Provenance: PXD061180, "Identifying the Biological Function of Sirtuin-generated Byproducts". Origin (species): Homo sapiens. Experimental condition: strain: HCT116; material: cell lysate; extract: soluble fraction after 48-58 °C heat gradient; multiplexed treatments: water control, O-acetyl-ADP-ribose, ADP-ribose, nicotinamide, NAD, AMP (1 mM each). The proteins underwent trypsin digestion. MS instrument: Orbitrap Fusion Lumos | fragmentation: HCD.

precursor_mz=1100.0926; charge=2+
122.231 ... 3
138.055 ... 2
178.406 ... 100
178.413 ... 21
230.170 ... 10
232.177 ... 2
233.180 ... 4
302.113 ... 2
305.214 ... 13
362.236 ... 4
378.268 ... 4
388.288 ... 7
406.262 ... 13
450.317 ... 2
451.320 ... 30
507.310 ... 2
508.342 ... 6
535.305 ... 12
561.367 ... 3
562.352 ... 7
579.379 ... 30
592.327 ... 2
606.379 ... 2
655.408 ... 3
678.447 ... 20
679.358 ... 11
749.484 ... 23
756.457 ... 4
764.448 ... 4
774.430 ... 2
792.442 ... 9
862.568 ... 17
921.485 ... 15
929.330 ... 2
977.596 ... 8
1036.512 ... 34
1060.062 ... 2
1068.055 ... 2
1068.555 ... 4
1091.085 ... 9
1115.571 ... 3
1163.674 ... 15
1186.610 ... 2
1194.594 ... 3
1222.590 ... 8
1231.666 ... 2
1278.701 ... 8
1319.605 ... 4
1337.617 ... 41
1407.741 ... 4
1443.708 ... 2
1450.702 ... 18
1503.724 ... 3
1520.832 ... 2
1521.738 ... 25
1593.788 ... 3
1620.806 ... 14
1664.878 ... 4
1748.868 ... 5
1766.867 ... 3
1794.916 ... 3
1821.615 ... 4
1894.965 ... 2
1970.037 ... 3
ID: [TMTpro]-TEGSLEDWDIAVQK[TMTpro] (high)
Mods: a TMTpro tag on the N-terminus and a TMTpro tag on K14
Backbone bonds with an ion: 13 of 13
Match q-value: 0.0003
From protein: Spliceosome associated factor 3, U4/U6 recycling protein (SART3, Q15020)
Species: Homo sapiens
Observed mass: 2198.171 Da
What each peak is: int. DW (302.113); whole tag (305.214); a1+ (378.268); b1+ (406.262); y1+ (451.320); a2+ (507.310); b2+ (535.305); y2-H2O+ (561.367); y2-NH3+ (562.352); y2+ (579.379); b3+ (592.327); y3+ (678.447); b4+ (679.358); y4+ (749.484); a5+ (764.448); b5-H2O+ (774.430); b5+ (792.442); y5+ (862.568); b6+ (921.485); y6+ (977.596); b7+ (1036.512); prec-H2O++ (1091.085); y7+ (1163.674); a8+ (1194.594); b8+ (1222.590); y8+ (1278.701); b9-H2O+ (1319.605); b9+ (1337.617); y9+ (1407.741); b10+ (1450.702); b11-H2O+ (1503.724); y10+ (1520.832); b11+ (1521.738); b12+ (1620.806); y12+ (1664.878); b13+ (1748.868)